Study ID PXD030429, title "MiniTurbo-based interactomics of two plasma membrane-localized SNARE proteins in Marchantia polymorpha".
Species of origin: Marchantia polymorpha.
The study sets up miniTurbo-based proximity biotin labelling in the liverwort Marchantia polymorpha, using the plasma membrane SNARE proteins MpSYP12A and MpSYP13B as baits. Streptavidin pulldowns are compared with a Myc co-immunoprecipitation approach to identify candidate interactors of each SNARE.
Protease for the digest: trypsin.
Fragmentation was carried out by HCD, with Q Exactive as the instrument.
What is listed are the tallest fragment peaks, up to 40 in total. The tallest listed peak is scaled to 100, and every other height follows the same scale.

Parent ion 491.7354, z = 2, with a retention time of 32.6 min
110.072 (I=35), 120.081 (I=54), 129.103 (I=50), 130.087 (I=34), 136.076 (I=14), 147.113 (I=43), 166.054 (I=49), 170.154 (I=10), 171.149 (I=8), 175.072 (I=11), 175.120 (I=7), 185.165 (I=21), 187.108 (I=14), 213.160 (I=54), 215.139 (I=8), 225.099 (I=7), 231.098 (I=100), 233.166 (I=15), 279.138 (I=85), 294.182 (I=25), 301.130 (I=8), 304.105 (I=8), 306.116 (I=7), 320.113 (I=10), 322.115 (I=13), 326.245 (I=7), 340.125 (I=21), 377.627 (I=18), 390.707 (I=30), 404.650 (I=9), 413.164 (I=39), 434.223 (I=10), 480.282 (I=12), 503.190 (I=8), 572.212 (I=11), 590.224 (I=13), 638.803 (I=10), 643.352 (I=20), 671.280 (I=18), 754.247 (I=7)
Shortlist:
  DSHYSVFK (prob. 0.99)
PTMs: none
Calculated mass: 981.4556 Da
Mass error: +0.7 ppm
Intensity explained: 49%
Bonds covered: 7 of 7
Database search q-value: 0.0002
Precursor neutral mass: 981.456 Da
Order not shown by the fragments: none
Annotated peaks: imm(H) = 110.072 | imm(F) = 120.081 | y1-H2O = 129.103 | y1-NH3 = 130.087 | imm(Y) = 136.076 | y1 = 147.113 | a2 = 175.072 | internal SV = 187.108 | internal SH = 225.099 | y2 = 294.182 | internal HY = 301.130 | b3-H2O = 322.115 | b3 = 340.125 | y6^2 = 390.707 | y7^2 = 434.223 | y4 = 480.282 | b4 = 503.190 | b5-H2O = 572.212 | b5 = 590.224 | y5 = 643.352 | b6-H2O = 671.280